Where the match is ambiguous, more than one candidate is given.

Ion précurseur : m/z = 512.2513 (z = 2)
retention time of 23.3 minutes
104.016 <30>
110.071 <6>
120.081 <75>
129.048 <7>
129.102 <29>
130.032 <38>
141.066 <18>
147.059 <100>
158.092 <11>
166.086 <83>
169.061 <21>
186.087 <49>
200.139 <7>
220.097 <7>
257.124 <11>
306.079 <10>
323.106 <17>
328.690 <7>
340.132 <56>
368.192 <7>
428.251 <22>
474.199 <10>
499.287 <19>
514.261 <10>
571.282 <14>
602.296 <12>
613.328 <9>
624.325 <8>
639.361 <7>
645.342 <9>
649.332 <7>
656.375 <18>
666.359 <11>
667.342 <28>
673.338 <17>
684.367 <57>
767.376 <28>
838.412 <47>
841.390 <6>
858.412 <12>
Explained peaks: 166.086 = y1, 120.081 = Imm-F, 684.367 = b7, 340.132 = y2, 186.087 = b2, 838.412 = y7, 667.342 = b7-17, 767.376 = y6, 428.251 = KEGL internal, 169.061 = b2-17, 656.375 = a7, 571.282 = b6, 858.412 = b8, 158.092 = a2, 257.124 = b3, 666.359 = b7-18, 474.199 = EGLC[Propionamide] internal, 514.261 = b5, 368.192 = b4-17, 200.139 = AK internal, 841.390 = b8-17
Peptide matches:
- ANAKEGLC[Propionamide]F, 0.90
Modifications: propionamide on C8
Precursor error: +2.5 ppm
Explained intensity: 62%
Bond coverage: 6 of 8
Organism: Akkermansia muciniphila
Measured neutral mass: 1022.488 Da
Stretches of unproven order: A1-N2, K4-E5

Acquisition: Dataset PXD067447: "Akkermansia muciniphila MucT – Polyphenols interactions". Origin (species): Akkermansia muciniphila ATCC BAA-835. The sample: strain: MucT (ATCC BAA-835); material: cells; medium: basal medium; treatment: vehicle control; time: 12 h. Protease used: trypsin. MS/MS on Orbitrap Exploris 480, fragmentation by HCD.